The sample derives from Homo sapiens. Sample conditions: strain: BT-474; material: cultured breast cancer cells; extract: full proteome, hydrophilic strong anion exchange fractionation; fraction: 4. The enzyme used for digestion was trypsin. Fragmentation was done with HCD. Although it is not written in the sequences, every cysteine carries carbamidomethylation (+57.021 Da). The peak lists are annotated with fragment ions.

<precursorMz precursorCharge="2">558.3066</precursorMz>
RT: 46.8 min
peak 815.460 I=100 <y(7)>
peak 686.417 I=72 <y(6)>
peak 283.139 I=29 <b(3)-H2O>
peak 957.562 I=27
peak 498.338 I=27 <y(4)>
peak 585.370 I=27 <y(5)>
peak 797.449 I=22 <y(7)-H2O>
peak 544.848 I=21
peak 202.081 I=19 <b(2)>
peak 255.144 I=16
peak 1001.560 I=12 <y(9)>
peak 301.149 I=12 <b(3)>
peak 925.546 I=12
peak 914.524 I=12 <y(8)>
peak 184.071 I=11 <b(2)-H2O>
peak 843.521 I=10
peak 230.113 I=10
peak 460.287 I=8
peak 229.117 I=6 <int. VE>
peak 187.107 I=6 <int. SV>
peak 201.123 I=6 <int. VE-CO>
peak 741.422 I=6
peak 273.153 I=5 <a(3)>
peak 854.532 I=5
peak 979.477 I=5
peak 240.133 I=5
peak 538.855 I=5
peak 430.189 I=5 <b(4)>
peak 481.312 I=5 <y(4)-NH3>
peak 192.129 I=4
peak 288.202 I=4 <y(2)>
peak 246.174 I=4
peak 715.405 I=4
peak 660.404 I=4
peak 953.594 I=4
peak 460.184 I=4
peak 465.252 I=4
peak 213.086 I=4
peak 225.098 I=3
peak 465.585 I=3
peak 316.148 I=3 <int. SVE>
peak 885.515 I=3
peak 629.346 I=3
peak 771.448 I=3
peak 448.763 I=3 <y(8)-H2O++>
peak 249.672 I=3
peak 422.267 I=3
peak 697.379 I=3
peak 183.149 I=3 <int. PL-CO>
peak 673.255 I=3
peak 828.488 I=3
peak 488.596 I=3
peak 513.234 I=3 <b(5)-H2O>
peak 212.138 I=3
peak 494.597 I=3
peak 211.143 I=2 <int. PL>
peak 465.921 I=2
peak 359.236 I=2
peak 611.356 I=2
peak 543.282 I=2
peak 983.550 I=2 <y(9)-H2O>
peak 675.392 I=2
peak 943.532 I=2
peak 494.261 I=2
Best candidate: [Carbamyl]-ASVETSPLLR
Estimated probability: 99%
Mass error: +0.4 ppm; Matched intensity: 65%; Backbone bonds with an ion: 7 of 9; Protein: Diphosphomevalonate decarboxylase (MVD, P53602)